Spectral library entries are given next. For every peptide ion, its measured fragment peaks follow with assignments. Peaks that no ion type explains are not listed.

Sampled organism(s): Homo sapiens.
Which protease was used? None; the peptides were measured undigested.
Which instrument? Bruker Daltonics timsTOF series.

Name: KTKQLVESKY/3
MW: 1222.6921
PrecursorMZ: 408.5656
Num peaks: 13
310.167 233 y2
316.142 208 int VES
345.168 173 int ESK
397.204 461 y3
471.291 178 int TKQL
508.230 850 y4-18
526.246 999 y4
599.373 314 b5
625.316 618 y5
681.418 116 b6-17
738.396 412 y6
849.439 290 y7-17
866.457 231 y7
Confidence in the match: very strong

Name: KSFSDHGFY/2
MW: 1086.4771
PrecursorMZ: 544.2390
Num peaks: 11
351.655 135 b6^2
380.170 427 b7^2
453.700 114 b8^2
523.226 148 y4
565.259 117 b5
702.315 469 b6
725.277 402 y6
759.335 415 b7
872.359 372 y7
906.414 538 b8
959.378 999 y8
Confidence in the match: very strong

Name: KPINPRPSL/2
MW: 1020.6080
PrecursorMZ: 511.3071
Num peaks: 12
316.182 18 y3
325.183 27 int PIN
502.300 62 precursor-18^2
552.313 24 y5-17
569.334 197 y5
666.359 16 y6-17
683.376 487 y6
689.392 23 b6-17
796.461 340 y7
876.491 16 y8-17
893.515 999 y8
1021.606 539 precursor
Confidence in the match: very strong

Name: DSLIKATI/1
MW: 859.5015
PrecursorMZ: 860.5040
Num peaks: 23
242.184 38 int IK
288.154 21 a3
301.184 20 int KAT
316.145 274 b3
414.267 47 y4-18
415.250 12 y4-17
426.306 34 int LIKA
427.303 14 int LIKA isotope
429.229 259 b4
432.278 412 y4
528.346 22 y5-17
545.363 177 y5
557.328 94 b5
600.364 89 a6
610.354 133 b6-18
611.344 23 b6-17
628.360 999 b6
658.443 36 y6
701.411 80 a7
711.398 121 b7-18
729.409 507 b7
745.486 41 y7
842.485 328 precursor-18
Confidence in the match: very strong